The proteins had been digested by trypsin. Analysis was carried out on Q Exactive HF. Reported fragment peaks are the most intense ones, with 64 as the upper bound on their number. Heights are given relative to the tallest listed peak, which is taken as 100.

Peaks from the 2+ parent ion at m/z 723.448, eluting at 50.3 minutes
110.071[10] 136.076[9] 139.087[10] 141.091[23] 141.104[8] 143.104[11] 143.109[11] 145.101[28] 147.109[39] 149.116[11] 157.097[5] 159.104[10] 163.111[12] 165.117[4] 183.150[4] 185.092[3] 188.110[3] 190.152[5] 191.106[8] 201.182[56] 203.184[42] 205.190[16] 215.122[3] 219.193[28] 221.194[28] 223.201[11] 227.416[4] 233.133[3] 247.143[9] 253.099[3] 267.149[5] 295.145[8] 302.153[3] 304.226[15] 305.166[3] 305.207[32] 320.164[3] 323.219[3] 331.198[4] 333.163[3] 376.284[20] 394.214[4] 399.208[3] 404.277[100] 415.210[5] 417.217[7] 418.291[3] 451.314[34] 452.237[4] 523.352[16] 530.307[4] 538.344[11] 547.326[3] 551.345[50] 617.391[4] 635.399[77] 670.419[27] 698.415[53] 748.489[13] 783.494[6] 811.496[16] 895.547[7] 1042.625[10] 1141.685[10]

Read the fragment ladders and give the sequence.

The 2+ precursor at m/z 723.448 corresponds to a neutral mass of 1444.881 Da.

y series (read from the C-terminus; start 19.018, water plus a proton):
y1 451.314: +432.296 = K(+304.21)
y2 538.344: +87.030 = S
y3 635.399: +97.055 = P
y4 748.489: +113.090 = L/I
y5 895.547: +147.058 = F
y6 1042.625: +147.078 = F
Gap between the last y ion and the whole peptide (MH+): 403.26 = V with the terminal +304.21

b ions, from the N-terminus, starting at a proton (1.007):
b1 404.277: +403.270 = V with the terminal +304.21
b2 551.345: +147.068 = F
b3 698.415: +147.070 = F
b4 811.496: +113.081 = L/I
Step from the final b ion to the whole peptide (MH+ - H2O): 616.38 = a gap, not read here

The peptide comes out as (itraq8)-VFFLPSK(itraq8), calculated mass 1444.890 Da. The masses do not tell L from I, so that choice is not read from the ladders.

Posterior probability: 99%
Peak identities: 404.277 = b1+, 635.399 = y3+, 698.415 = b3+, 551.345 = b2+, 451.314 = y1+, 670.419 = a3+, 376.284 = a1+, 523.352 = a2+, 811.496 = b4+, 748.489 = y4+, 538.344 = y2+, 1042.625 = y6+, 295.145 = internal FF, 895.547 = y5+, 267.149 = internal FF-CO, 157.097 = internal PS-CO, 617.391 = y3-H2O+, 185.092 = internal PS